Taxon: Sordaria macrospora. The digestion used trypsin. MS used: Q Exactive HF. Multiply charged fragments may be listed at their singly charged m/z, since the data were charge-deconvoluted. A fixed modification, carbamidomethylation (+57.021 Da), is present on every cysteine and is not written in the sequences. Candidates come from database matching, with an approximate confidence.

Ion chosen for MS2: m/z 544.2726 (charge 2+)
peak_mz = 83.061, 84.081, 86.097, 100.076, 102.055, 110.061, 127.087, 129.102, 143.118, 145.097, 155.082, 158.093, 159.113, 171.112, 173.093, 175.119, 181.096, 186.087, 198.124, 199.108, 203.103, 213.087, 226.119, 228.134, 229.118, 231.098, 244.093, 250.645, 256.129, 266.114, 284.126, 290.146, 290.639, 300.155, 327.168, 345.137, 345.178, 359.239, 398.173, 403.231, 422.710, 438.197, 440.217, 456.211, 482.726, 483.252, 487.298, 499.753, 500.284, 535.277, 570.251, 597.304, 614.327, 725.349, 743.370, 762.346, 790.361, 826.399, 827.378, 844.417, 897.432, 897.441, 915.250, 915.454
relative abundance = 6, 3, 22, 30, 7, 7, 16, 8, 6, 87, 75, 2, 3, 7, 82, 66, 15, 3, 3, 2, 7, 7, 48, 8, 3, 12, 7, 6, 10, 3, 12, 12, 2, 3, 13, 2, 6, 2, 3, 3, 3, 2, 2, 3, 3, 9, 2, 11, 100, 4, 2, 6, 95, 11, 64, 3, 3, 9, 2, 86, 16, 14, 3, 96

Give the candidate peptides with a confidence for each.
ATATENPLDR [0.99]

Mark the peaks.
y4 500.28, y8 915.45, y5 614.33, a2 145.10, y7 844.42, b2 173.09, b2-H2O 155.08, y1 175.12, y6 743.37, b3-H2O 226.12, immonium L/I 86.10, y8-H2O 897.44, b4-H2O 327.17, y2 290.15, int. TE 231.10, y9-H2O²⁺ 499.75, y4-NH3 483.25, immonium E 102.06, int. TE-H2O 213.09, int. TE-CO 203.10, int. EN 244.09, b4 345.18, y5-NH3 597.30, b5-H2O 456.21, y3 403.23, int. LD 229.12, y7²⁺ 422.71, int. NPLD 440.22, y1-NH3 158.09, b6-H2O 570.25